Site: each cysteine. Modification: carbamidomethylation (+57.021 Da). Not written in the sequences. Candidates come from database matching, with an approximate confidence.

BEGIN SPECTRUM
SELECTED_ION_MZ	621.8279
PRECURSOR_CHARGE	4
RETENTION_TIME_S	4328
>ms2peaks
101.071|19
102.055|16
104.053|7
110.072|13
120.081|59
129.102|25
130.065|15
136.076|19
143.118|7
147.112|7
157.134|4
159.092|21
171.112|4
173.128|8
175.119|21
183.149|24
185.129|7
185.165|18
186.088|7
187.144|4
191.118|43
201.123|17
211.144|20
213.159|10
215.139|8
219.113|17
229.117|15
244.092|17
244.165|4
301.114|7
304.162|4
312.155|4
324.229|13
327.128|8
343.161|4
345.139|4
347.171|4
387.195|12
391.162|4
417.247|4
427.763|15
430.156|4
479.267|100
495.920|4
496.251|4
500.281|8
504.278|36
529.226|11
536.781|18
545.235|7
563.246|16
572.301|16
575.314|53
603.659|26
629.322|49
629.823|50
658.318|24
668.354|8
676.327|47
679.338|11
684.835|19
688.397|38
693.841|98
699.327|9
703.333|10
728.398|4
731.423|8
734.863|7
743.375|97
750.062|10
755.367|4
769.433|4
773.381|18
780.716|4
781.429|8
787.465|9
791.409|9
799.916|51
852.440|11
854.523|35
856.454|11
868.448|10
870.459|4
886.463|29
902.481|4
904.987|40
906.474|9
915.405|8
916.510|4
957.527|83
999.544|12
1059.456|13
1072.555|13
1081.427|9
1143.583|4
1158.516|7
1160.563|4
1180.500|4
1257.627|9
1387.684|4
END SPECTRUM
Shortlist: {"AFQDTLPLLVENADPEWKKRN": "99%"}
Monoisotopic mass: 2483.2809 Da
Intensity explained: 71%
Bond coverage: 13 of 20
Source protein: Centrosomal protein of 152 kDa (CEP152, O94986)
Species: Homo sapiens
Order not fixed by the main ion series: A1-F2, D4-T5, P15-E16, W17-N21
Identified fragments: y7(2+) 479.27; y11(2+) 693.84; y12(2+) 743.38; y7 957.53; imm. F 120.08; y13(2+) 799.92; y10(2+) iso1 629.82; y10(2+) 629.32; b6 676.33; a2 191.12; y15(2+) 904.99; b8 886.46; y15(3+) 603.66; int(LP-CO) 183.15; b6-H2O 658.32; imm. W 159.09; int(LP) 211.14; y11-H2O(2+) 684.84; imm. Q 101.07; b7 773.38; y8(2+) 536.78; int(LV-CO) 185.17; int(VE-CO) 201.12; b2 219.11; int(QD) 244.09; b5 563.25; imm. E 102.06; y9(2+) 572.30; int(VE) 229.12; int(LPL) 324.23; y8 1072.56; b9 999.54; y14(2+) 856.45; int(LV) 213.16; b8-H2O 868.45; y10 1257.63; y13-NH3(2+) 791.41; int(QDT-H2O) 327.13; y5 731.42; int(TL) 215.14; b5-H2O 545.24; int(NA) 186.09; int(NAD) 301.11; y12-NH3(2+) 734.86; y12(3+) iso1 496.25; int(QDT) 345.14; int(VEN) 343.16; int(ENAD) 430.16; b7-H2O 755.37; b3 347.17; y12(3+) 495.92; int(TL-CO) 187.14; int(FQD) 391.16; y9 1143.58

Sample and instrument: The sample material stems from Homo sapiens. The sample: extract: K-GG peptide immunoprecipitation; dose: 10 mg protein input. Acquired with HCD fragmentation.